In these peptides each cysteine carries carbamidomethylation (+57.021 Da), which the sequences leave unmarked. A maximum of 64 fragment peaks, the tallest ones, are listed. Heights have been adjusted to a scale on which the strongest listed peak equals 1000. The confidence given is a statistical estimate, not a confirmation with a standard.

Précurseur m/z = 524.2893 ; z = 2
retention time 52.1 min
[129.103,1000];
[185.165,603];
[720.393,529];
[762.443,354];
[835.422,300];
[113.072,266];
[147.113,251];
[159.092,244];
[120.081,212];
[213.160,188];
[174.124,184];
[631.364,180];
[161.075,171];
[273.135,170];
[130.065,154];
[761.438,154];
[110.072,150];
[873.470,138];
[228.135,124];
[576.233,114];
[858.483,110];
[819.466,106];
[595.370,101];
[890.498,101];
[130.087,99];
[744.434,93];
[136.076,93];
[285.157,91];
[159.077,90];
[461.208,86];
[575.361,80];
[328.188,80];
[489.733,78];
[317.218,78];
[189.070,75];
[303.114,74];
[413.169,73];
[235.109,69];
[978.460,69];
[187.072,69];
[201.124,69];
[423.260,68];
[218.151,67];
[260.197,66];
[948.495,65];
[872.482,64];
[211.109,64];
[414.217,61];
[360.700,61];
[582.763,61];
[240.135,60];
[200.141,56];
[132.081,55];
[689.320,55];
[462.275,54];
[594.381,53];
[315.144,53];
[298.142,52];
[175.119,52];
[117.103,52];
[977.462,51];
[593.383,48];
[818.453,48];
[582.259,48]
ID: VLDPEAYIK
Posterior probability: 99%
Monoisotopic mass: 1046.5648 Da | Precursor mass error: -0.7 ppm | Protein: Mucin-5B (muc2.1, A0AC58IXE6) | Measured neutral mass: 1046.564 Da | Order taken from the database: V1-L2, P4-A6
Fragment annotation: 129.103 (y1-H2O) | 130.087 (y1-NH3) | 136.076 (Y immonium) | 147.113 (y1) | 185.165 (a2) | 213.160 (b2) | 260.197 (y2) | 298.142 (internal PEA) | 328.188 (b3) | 360.700 (y6++) | 413.169 (internal DPEA) | 423.260 (y3) | 720.393 (y6) | 835.422 (y7)

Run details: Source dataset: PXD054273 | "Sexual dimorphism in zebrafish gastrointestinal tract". Biological source: Danio rerio. Enzymatic digestion was performed using trypsin. How were the spectra acquired? On Q Exactive HF, using HCD.